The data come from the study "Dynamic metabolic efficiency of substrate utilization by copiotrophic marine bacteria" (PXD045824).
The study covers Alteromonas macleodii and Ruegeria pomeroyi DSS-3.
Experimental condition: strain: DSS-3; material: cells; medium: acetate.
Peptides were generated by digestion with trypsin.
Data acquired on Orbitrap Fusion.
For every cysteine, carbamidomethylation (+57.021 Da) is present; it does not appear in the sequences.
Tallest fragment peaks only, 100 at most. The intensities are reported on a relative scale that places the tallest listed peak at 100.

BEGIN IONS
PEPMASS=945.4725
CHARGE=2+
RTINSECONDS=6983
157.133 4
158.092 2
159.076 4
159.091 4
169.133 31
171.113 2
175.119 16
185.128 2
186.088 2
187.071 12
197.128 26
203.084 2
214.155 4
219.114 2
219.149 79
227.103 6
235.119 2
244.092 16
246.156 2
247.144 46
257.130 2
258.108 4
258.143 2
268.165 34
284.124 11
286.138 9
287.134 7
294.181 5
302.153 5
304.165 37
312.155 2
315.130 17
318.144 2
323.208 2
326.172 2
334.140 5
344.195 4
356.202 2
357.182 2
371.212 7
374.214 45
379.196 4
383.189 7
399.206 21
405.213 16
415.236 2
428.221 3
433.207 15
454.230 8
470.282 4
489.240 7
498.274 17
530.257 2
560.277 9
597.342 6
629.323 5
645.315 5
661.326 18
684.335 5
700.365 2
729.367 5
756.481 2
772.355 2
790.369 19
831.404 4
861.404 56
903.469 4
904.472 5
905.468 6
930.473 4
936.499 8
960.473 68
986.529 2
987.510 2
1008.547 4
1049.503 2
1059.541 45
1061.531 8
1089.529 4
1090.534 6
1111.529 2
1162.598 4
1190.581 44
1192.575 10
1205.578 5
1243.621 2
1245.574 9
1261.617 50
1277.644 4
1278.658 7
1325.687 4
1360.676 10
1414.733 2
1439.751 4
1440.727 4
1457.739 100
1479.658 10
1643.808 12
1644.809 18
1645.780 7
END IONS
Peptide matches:
* FVGEPVAMVVAETADQAR 0.99
Precursor mass error: -2.6 ppm
Matched intensity: 81%
Protein's organism: Ruegeria pomeroyi
Order not shown by the fragments: F1-V2
Marked peaks:
  175.119 y1
  246.156 y2
  374.214 y3
  489.240 y4
  560.277 y5
  661.326 y6
  790.369 y7
  861.404 y8
  960.473 y9
  1059.541 y10
  1190.581 y11
  1261.617 y12
  1360.676 y13
  1457.739 y14
  729.367 y14^2
  1643.808 y16
  247.144 b2
  304.165 b3
  433.207 b4
  530.257 b5
  629.323 b6
  700.365 b7
  831.404 b8
  930.473 b9
  158.092 y1-17
  356.202 y3-18
  772.355 y7-18
  219.149 a2
  405.213 a4
  159.076 internal-GE-28
  169.133 internal-PV-28
  171.113 internal-VA
  187.071 internal-GE
  197.128 internal-PV
  203.084 internal-AM
  227.103 internal-EP
  244.092 internal-DQ
  268.165 internal-PVA
  284.124 internal-GEP
  286.138 internal-VGE
  302.153 internal-VAM
  315.130 internal-ADQ
  326.172 internal-EPV
  383.189 internal-VGEP
  399.206 internal-PVAM
  498.274 internal-PVAMV
  597.342 internal-PVAMVV
  1644.809 y16+i